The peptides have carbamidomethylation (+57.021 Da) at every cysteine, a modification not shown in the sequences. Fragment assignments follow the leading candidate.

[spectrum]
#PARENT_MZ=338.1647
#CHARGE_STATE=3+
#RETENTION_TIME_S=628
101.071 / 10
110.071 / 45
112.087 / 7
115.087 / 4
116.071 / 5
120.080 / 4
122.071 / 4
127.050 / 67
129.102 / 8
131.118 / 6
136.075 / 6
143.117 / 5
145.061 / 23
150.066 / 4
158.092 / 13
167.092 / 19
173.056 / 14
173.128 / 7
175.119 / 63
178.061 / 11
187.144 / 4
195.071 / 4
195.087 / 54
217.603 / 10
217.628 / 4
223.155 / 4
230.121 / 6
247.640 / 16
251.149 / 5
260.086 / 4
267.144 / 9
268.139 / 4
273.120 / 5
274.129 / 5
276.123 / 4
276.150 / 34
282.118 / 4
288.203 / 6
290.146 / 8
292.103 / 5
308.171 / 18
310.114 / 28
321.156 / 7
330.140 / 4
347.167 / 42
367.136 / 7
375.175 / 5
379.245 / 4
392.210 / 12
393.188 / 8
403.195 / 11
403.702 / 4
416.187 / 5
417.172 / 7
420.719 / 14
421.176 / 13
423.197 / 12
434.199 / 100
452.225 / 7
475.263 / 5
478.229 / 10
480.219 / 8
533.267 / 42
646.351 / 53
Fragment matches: y1+ 175.119 | y2+ 290.146 | y3+ 347.167 | y4+ 434.199 | y4++ 217.603 | y5+ 533.267 | y6+ 646.351 | y7++ 392.210 | y8++ 420.719 | y9++ 478.229 | b2+ 173.056 | b4+ 367.136 | b5+ 480.219 | y1-NH3+ 158.092 | y2-NH3+ 273.120 | y3-NH3+ 330.140 | y4-H2O+ 416.187 | y4-NH3+ 417.172 | a2+ 145.061 | a5+ 452.225 | internal GH-CO 167.092 | internal GH 195.087 | internal HL-CO 223.155 | internal HL 251.149 | internal SGD 260.086 | internal GHL 308.171 | internal DGH 310.114 | internal DGHL 423.197 | imm. H 110.071 | imm. R-NH3 112.087
Candidates:
1) GDGHLVSGDR, probability 99%
Modifications: none
Monoisotopic mass: 1011.4734 Da
Precursor error: -1.1 ppm
Matched intensity: 68%
Bonds covered: 9 of 9
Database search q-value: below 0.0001
Order not shown by the fragments: none

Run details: Source species: Marchantia polymorpha. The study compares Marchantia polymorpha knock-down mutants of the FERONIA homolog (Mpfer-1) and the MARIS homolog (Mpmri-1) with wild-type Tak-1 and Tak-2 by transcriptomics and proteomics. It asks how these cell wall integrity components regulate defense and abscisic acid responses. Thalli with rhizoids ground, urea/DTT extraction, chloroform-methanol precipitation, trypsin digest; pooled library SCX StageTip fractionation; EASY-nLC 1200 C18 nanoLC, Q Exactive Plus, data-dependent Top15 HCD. Protease used: trypsin. For these measurements the instrument was Q Exactive Plus and fragmentation was done by HCD.